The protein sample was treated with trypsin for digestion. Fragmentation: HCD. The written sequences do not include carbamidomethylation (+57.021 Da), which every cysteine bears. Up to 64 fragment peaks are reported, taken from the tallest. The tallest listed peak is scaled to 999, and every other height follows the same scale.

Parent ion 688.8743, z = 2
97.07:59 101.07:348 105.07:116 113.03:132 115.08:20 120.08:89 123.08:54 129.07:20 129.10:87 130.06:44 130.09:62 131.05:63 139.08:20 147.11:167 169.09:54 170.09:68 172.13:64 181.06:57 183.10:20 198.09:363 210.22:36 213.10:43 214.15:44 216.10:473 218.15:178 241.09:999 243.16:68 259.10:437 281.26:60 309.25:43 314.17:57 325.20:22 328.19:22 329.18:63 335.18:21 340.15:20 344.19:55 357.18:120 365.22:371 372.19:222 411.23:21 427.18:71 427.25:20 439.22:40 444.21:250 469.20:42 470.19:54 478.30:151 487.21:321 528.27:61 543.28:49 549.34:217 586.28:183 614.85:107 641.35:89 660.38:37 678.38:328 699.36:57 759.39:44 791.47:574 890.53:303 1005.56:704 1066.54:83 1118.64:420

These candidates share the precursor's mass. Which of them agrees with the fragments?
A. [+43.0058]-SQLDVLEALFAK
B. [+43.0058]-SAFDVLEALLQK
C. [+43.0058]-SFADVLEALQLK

Which one? A, [+43.0058]-SQLDVLEALFAK.

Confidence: very strong
Annotated peaks:
101.07 imm. Q
120.08 imm. F
129.10 y(1)-H2O
130.09 y(1)-NH3
131.05 b(1)
147.11 y(1)
218.15 y(2)
241.09 b(2)-H2O
259.10 b(2)
314.17 internal LEA
328.19 internal LDV
344.19 a(3)
357.18 internal QLD
365.22 y(3)
372.19 b(3)
427.25 internal LEAL
469.20 b(4)-H2O
470.19 b(4)-NH3
478.30 y(4)
487.21 b(4)
549.34 y(5)
586.28 b(5)
614.85 y(11)-H2O++
660.38 y(6)-H2O
678.38 y(6)
699.36 b(6)
791.47 y(7)
890.53 y(8)
1005.56 y(9)
1118.64 y(10)